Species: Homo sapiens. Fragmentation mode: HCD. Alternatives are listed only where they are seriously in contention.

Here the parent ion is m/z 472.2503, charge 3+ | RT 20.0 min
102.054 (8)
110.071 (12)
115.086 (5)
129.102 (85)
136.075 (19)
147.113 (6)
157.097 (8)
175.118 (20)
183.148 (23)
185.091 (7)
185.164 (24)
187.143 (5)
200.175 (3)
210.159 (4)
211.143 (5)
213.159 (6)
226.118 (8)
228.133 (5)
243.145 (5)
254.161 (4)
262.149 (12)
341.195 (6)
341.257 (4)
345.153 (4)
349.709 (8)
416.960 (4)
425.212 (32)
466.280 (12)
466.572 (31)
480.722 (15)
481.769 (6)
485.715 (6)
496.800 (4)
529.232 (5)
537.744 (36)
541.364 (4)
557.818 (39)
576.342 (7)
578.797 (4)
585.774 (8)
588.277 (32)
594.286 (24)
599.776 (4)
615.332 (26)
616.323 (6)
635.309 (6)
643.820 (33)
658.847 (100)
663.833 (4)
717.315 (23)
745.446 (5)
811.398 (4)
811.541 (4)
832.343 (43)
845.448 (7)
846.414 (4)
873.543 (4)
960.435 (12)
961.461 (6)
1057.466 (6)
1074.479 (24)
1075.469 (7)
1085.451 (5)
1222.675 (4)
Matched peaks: imm. E = 102.054, imm. Y = 136.075, y1 = 175.118, int VI-CO = 185.164, a2 = 200.175, b2-H2O = 210.159, b2-NH3 = 211.143, int VI = 213.159, int IN = 228.133, int NK = 243.145, y2 = 262.149, b6-NH3++ = 341.195, b6++ = 349.709, y3 = 425.212, prec-NH3+++ = 466.572, y7++ = 480.722, y8-NH3++ = 529.232, y8++ = 537.744, y9-NH3++ = 585.774, y4 = 588.277, y9++ = 594.286, y10-NH3++ = 635.309, y10++ = 643.820, y5 = 717.315, y6 = 832.343, y7 = 960.435, y8 = 1074.479
ID: KVINKDEYYSR (0.99)
Elemental formula: C63H99N17O20 | Source protein: Cystatin-D (CST5, P28325) | Residues: 57-67 | Protein's organism: Homo sapiens | Neutral mass: 1413.729 Da | Stretches of unproven order: none